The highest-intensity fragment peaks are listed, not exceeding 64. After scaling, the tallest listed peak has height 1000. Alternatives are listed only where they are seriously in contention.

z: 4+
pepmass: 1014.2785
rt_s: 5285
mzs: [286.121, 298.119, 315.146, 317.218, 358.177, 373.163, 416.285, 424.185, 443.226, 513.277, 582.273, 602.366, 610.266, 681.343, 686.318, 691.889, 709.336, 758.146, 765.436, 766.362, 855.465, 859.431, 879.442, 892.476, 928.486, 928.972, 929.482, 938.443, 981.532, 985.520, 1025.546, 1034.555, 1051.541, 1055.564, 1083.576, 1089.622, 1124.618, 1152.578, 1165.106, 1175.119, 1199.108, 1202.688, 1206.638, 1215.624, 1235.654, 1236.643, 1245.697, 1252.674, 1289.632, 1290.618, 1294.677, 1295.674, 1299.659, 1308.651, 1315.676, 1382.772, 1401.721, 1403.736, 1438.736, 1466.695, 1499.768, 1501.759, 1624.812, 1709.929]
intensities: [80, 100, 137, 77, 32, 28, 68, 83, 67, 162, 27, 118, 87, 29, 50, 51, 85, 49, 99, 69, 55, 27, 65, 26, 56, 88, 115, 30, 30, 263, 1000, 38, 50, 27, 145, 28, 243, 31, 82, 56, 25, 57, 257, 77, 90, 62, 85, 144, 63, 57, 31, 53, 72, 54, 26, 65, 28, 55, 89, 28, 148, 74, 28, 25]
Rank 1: ATMLESAPHLTHPLPIM(+15.99)LPVYTWWQVPYYWVGIK
Reliability: high, 99%
Modifications: oxidation on M17; Molecular formula: C197H285N43O46S2; Calculated monoisotopic mass: 4053.0725 Da; Precursor mass error: +3.0 ppm; Explained intensity: 75%; Species: Drosophila melanogaster; Neutral mass: 4053.085 Da
Ions assigned: 286.121 -> b3-H2O+, 315.146 -> internal-WQ, 317.218 -> y3+, 358.177 -> internal-PIM(+15.99), 373.163 -> internal-WW, 416.285 -> y4+, 424.185 -> internal-PYY, 513.277 -> y8++, 602.366 -> y5+, 610.266 -> internal-PYYW, 686.318 -> b7-H2O+, 709.336 -> internal-PYYWV, 765.436 -> y6+, 855.465 -> b16++, 928.486 -> y7+, 928.972 -> b17++, 938.443 -> b9+, 985.520 -> b18++, 1025.546 -> y8+, 1051.541 -> b10+, 1083.576 -> b20++, 1124.618 -> y9+, 1152.578 -> b11+, 1165.106 -> b21++, 1206.638 -> b22-H2O++, 1215.624 -> b22++, 1235.654 -> y10-NH3+, 1252.674 -> y10+, 1289.632 -> b12+, 1294.677 -> y32+++, 1299.659 -> b23-H2O++, 1308.651 -> b23++, 1401.721 -> b24++, 1438.736 -> y11+, 1499.768 -> b14+, 1624.812 -> y12+, 1709.929 -> b16+

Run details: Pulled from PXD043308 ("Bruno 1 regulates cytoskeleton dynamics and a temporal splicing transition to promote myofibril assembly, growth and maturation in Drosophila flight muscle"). Organism of origin: Drosophila melanogaster. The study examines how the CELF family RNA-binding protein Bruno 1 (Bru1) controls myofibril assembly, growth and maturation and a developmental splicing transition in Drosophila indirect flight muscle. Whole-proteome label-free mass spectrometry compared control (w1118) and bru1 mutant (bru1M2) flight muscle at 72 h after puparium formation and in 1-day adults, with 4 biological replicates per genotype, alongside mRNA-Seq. Conditions of this sample: material: flight muscle. The digestion used trypsin. Precursors were fragmented using HCD; instrument: Q Exactive HF.